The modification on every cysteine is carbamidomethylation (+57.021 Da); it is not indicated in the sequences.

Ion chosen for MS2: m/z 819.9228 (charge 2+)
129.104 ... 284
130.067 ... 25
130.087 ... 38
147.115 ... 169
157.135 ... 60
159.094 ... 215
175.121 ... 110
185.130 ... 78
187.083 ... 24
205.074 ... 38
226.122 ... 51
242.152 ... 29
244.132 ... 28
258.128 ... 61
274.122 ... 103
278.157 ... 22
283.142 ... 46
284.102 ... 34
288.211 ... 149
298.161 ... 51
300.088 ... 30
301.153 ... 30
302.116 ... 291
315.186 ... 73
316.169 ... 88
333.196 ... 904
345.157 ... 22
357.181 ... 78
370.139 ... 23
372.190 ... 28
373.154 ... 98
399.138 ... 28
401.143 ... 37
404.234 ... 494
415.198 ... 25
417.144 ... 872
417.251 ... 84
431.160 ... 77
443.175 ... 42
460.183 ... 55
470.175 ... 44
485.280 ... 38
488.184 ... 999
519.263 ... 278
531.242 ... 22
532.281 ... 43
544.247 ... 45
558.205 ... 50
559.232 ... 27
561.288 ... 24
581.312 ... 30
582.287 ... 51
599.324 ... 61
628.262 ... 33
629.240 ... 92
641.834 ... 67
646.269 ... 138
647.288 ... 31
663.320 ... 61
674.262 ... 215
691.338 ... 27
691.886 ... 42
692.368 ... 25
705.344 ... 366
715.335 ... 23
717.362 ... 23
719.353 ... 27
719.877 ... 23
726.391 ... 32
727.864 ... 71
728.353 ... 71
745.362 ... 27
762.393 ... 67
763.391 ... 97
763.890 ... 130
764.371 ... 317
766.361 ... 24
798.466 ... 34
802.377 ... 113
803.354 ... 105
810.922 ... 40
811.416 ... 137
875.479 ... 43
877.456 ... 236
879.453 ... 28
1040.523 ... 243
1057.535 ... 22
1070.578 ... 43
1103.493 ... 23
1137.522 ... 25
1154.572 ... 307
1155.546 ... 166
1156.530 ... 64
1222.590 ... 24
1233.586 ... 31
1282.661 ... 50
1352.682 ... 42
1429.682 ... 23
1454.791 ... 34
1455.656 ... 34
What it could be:
- LAGDKNYITMDELR [almost certain]
Modifications: none; Molecular formula: C70H115N19O24S; Theoretical neutral mass: 1637.8083 Da; Precursor mass error: +13.9 ppm; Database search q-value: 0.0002; Species: Homo sapiens; Specificity: one end was not made by the enzyme; Order not fixed by the main ion series: none
Annotated peaks: 175.121 y1, 288.211 y2, 417.251 y3, 532.281 y4, 663.320 y5, 764.371 y6, 877.456 y7, 1040.523 y8, 1154.572 y9, 1282.661 y10, 641.834 y10^2, 727.864 y12^2, 763.391 y13^2, 185.130 b2, 242.152 b3, 357.181 b4, 485.280 b5, 599.324 b6, 762.393 b7, 875.479 b8, 1222.590 b11, 1137.522 y9-NH3, 719.353 y12-NH3^2, 581.312 b6-H2O, 582.287 b6-NH3, 745.362 b7-NH3, 157.135 a2, 810.922 p-H2O^2, 811.416 p-NH3^2, 301.153 internal-GDK, 372.190 internal-AGDK, 415.198 internal-GDKN, 763.890 y13^2+i

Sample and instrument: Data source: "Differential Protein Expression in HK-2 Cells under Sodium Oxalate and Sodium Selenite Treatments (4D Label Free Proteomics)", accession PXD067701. The analysed material came from Homo sapiens. Sample conditions: strain: HK-2; material: cells. Proteins were proteolysed with trypsin. Acquisition: HCD on Q Exactive.